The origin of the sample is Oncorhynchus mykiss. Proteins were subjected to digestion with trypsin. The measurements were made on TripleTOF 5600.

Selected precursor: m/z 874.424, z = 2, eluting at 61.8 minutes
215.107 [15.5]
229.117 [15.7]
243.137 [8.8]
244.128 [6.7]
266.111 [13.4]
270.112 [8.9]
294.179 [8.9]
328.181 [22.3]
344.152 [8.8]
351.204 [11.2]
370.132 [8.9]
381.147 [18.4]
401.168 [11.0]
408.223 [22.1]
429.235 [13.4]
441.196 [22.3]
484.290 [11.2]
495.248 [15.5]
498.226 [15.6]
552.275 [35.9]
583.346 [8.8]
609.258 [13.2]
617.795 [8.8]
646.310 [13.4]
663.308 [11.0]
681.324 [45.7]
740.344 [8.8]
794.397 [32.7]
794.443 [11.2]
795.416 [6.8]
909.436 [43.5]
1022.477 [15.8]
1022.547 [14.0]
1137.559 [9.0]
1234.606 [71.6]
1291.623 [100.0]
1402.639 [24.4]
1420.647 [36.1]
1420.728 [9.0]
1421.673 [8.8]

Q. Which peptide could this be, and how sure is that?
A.
1. VDIEGPDLDIEGSGGFK: 0.99

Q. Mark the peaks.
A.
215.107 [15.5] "none"
229.117 [15.7] "DI internal"
243.137 [8.8] "none"
244.128 [6.7] "none"
266.111 [13.4] "none"
270.112 [8.9] "none"
294.179 [8.9] "y2+"
328.181 [22.3] "b3+"
344.152 [8.8] "none"
351.204 [11.2] "y3+"
370.132 [8.9] "none"
381.147 [18.4] "none"
401.168 [11.0] "none"
408.223 [22.1] "y4+"
429.235 [13.4] "none"
441.196 [22.3] "PDLD internal"
484.290 [11.2] "none"
495.248 [15.5] "y5+"
498.226 [15.6] "none"
552.275 [35.9] "y6+"
583.346 [8.8] "none"
609.258 [13.2] "none"
617.795 [8.8] "y12++"
646.310 [13.4] "y13++"
663.308 [11.0] "y7-H2O+"
681.324 [45.7] "y7+"
740.344 [8.8] "none"
794.397 [32.7] "y8+"
794.443 [11.2] "none"
795.416 [6.8] "none"
909.436 [43.5] "y9+"
1022.477 [15.8] "none"
1022.547 [14.0] "none"
1137.559 [9.0] "y11+"
1234.606 [71.6] "y12+"
1291.623 [100.0] "y13+"
1402.639 [24.4] "y14-H2O+"
1420.647 [36.1] "y14+"
1420.728 [9.0] "none"
1421.673 [8.8] "none"